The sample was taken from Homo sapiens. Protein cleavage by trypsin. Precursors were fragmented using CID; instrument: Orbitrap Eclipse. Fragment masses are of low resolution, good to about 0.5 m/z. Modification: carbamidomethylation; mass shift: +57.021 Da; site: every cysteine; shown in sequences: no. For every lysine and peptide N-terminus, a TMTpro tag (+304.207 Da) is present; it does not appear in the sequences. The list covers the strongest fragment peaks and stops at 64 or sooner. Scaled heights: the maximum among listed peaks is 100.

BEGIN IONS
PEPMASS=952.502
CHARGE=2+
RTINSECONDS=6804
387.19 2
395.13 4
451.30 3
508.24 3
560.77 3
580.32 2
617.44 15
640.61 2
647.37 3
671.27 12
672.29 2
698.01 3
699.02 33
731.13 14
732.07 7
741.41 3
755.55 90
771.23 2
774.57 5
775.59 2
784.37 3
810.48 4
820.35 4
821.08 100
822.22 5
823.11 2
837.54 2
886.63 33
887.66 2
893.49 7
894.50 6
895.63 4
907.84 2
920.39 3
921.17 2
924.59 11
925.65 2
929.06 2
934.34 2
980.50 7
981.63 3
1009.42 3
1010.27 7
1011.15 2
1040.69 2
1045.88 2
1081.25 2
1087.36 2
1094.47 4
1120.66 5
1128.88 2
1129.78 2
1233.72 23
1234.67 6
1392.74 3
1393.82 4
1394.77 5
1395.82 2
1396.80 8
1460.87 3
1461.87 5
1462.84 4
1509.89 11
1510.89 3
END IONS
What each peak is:
- 395.13: y3 +MMN
- 508.24: y4 +I
- 671.27: y5 +Y
- 784.37: y6 +I
- 980.50: y8 +PV
- 1094.47: y9 +N
- 647.37: b4
- 810.48: b5 +Y
- 924.59: b6 +N
- 1120.66: b8 +PV
- 1233.72: b9 +I
- 1396.80: b10 +Y
- 1509.89: b11 +I
- 672.29: y5 isotope
- 925.65: b6 isotope
- 981.63: y8 isotope
- 1234.67: b9 isotope
- 1510.89: b11 isotope
Leading candidate: SAAIYNPVIYIMMN
How sure: 90%
Chemical formula: C81[13C]7H139N17[15N]2O23S2; Matched intensity: 22%; Protein's organism: Homo sapiens; Observed mass: 1902.989 Da; Specificity: one end was not made by the enzyme; Residues whose order the peaks leave open: S1-I4, P7-V8, M12-N14